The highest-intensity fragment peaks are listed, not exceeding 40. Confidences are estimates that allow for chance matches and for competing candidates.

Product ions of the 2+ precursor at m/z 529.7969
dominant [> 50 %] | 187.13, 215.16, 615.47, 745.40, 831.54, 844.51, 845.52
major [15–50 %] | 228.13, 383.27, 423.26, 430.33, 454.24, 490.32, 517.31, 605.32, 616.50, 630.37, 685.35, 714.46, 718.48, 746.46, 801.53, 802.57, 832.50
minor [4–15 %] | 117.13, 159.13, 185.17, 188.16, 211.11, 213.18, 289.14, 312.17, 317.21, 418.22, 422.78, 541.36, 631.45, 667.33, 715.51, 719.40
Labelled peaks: 289.14 y2; 418.22 y3; 517.31 y4; 630.37 y5; 745.40 y6; 844.51 y7; 422.78 y7(2+); 215.16 b2; 187.13 a2; 631.45 y5 iso1; 746.46 y6 iso1
Proposed peptide: TLVDIVENR
Estimated probability: 0.99
PTMs: none
Molecular formula: C45H79N13O16
Calculated mass: 1057.5768 Da
Error: +2.3 ppm
Matched intensity: 38%
Bonds covered: 6 of 8
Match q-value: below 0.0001
Protein match: Cobalamin (Vitamin B12) biosynthesis CbiX protein (Nmar_0081, A9A120)
Protein's organism: Nitrosopumilus maritimus

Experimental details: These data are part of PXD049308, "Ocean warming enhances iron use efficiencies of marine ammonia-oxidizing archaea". The sample is from Nitrosopumilus maritimus SCM1. The sample: strain: SCM1; material: whole cells; medium: trace metal clean medium with 1 mM ammonia. Digestion enzyme: trypsin. Instrument for these spectra: Orbitrap Fusion. Low-resolution MS/MS; allow 0.5 m/z on fragment masses.